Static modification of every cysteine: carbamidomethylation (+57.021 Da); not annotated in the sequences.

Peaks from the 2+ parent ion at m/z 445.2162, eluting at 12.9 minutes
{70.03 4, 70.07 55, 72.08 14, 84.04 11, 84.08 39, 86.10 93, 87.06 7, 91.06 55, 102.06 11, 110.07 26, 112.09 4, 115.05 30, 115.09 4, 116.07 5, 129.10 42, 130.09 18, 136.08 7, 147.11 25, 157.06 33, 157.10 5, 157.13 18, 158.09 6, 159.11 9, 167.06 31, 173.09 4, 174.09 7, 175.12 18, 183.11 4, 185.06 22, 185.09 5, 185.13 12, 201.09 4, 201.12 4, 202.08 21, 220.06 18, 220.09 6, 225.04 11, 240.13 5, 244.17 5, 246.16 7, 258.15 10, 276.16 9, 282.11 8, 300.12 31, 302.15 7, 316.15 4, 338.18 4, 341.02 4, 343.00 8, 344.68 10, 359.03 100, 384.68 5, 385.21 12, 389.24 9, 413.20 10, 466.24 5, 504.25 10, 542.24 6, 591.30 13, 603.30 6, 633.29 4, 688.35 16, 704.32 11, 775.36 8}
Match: SNPSDLEK, 98%
Molecular formula: C36H60N10O16; Matched intensity: 47%; Bond coverage: 5 of 7; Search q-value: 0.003; Neutral mass: 888.418 Da; Order taken from the database: S1-N2, S4-D5
Annotated peaks: {"70.07": "imm P", "84.04": "imm E-18", "84.08": "imm K-17", "86.10": "imm L/I", "87.06": "imm N", "102.06": "imm E", "129.10": "y1-18", "130.09": "y1-17", "147.11": "y1", "174.09": "a2", "185.06": "b2-17", "202.08": "b2", "258.15": "y2-18", "276.16": "y2", "282.11": "b3-17", "300.12": "PSD internal", "316.15": "SDL internal", "344.68": "y6^2+", "389.24": "y3", "413.20": "PSDL internal", "542.24": "PSDLE internal", "591.30": "y5", "688.35": "y6"}

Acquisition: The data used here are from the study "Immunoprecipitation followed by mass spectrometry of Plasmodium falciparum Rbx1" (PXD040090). The biological material was derived from Plasmodium falciparum 3D7. Recorded for this sample: genotype: episomal PfRbx1-myc expression; treatment: Myc-Trap immunoprecipitation; extract: anti-Myc immunoprecipitate eluate. Protease for the digest: trypsin. Mass spectrometer: Q Exactive HF. Fragmentation method: HCD.